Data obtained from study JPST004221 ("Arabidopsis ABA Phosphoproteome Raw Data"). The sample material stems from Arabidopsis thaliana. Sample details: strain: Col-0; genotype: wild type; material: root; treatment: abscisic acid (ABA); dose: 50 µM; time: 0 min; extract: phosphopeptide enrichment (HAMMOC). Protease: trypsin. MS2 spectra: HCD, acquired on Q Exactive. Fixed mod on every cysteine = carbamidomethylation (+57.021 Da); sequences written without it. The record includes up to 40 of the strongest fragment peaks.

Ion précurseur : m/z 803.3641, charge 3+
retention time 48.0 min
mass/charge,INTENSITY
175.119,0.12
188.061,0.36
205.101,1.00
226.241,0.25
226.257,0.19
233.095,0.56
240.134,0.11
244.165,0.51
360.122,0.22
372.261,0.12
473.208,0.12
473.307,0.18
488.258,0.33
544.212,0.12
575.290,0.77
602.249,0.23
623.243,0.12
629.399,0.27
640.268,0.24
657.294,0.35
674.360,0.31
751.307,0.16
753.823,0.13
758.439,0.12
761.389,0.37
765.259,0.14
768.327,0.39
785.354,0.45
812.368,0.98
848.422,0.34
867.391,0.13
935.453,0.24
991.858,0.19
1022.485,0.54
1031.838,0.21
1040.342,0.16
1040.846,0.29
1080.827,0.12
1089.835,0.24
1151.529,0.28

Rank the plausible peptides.
SNNNNIQPM(ox)DLESSSSVSGQQR (0.99)

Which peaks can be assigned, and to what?
175.119 y1, 488.258 y4, 575.290 y5, 674.360 y6, 761.389 y7, 848.422 y8, 935.453 y9, 1022.485 y10, 1151.529 y11, 812.368 y15(2+), 544.212 b5, 657.294 b6, 785.354 b7, 867.391 y16-H2O(2+), 640.268 b6-NH3, 768.327 b7-NH3, 360.122 internal-PM(ox)D, 473.208 internal-PM(ox)DL, 602.249 internal-PM(ox)DLE